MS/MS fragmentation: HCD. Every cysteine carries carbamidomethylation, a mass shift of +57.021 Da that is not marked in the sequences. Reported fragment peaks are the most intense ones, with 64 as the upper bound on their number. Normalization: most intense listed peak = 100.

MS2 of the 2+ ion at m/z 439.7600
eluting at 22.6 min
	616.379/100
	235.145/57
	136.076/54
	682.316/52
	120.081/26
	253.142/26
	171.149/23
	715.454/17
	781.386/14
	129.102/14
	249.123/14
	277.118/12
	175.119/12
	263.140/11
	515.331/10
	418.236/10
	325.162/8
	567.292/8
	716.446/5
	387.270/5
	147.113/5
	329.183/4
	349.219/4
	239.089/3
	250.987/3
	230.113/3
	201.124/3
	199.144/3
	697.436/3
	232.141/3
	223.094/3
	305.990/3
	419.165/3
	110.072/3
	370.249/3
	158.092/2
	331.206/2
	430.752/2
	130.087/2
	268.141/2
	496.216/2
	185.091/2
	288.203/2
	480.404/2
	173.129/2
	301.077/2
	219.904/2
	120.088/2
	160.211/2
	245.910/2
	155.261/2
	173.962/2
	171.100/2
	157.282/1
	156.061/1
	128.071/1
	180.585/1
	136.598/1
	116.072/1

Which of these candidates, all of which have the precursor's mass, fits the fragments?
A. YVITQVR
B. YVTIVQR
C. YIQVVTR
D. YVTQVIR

Option D, YVTQVIR. A count of matched b and y ions gives 4 for A, 5 for B, 2 for C and 7 for D.

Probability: 99%
Explained peaks:
  136.076 immonium Y
  158.092 y1-NH3
  173.129 int. VT-CO
  175.119 y1
  201.124 int. VT
  230.113 int. TQ
  235.145 a2
  263.140 b2
  288.203 y2
  329.183 int. VTQ
  349.219 y6-H2O^2
  370.249 y3-NH3
  387.270 y3
  430.752 parent-H2O^2
  515.331 y4
  616.379 y5
  697.436 y6-H2O
  715.454 y6